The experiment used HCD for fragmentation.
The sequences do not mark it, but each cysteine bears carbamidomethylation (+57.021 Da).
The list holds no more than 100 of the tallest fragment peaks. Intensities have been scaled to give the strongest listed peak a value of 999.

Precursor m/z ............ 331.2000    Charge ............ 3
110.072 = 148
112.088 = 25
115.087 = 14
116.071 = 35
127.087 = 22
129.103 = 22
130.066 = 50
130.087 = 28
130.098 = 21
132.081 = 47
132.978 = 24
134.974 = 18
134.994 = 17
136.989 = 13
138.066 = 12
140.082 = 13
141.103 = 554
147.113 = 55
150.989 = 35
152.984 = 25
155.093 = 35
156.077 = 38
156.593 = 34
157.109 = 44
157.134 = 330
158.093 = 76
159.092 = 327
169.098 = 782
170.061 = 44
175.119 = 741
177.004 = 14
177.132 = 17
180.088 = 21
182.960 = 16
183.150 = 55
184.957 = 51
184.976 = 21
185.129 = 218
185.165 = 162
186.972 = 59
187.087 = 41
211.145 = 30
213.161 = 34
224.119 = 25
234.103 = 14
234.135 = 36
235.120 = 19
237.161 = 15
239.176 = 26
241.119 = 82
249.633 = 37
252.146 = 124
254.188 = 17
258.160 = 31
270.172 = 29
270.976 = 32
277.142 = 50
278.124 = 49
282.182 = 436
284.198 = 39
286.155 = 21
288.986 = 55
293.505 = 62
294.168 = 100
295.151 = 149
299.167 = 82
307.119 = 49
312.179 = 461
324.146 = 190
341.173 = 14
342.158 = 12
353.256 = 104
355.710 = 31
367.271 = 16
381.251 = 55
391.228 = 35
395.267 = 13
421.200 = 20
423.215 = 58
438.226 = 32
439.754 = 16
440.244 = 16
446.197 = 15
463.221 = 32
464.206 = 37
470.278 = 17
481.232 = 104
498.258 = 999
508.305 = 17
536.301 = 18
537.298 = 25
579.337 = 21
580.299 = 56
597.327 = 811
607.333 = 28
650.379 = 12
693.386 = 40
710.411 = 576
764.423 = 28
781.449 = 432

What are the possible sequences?
1. LPALVWHR - 0.99

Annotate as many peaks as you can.
498.26 [y3] | 597.33 [y4] | 169.10 [int PA] | 175.12 [y1] | 710.41 [y5] | 141.10 [int PA-CO] | 312.18 [y2] | 282.18 [b3] | 781.45 [y6] | 157.13 [int AL-CO] | 159.09 [immonium W] | 185.13 [int AL] | 324.15 [int WH] | 185.17 [int LV-CO] | 295.15 [y2-NH3] | 110.07 [immonium H] | 481.23 [y3-NH3] | 294.17 [y2-H2O] | 299.17 [y4²⁺] | 241.12 [y3-NH3²⁺] | 158.09 [y1-NH3] | 293.51 [y7³⁺] | 423.22 [int VWH] | 580.30 [y4-NH3] | 381.25 [int PALV] | 183.15 [a2] | 157.11 [y1-H2O] | 693.39 [y5-NH3] | 284.20 [int ALV] | 249.63 [y3²⁺] | 391.23 [y6²⁺] | 156.59 [y2²⁺] | 213.16 [int LV] | 355.71 [y5²⁺] | 258.16 [int VW-CO] | 211.15 [b2] | 764.42 [y6-NH3] | 112.09 [immonium R-NH3] | 286.16 [int VW] | 536.30 [int LVWH] | 254.19 [a3] | 470.28 [int ALVW] | 367.27 [a4] | 439.75 [y7²⁺] | 395.27 [b4]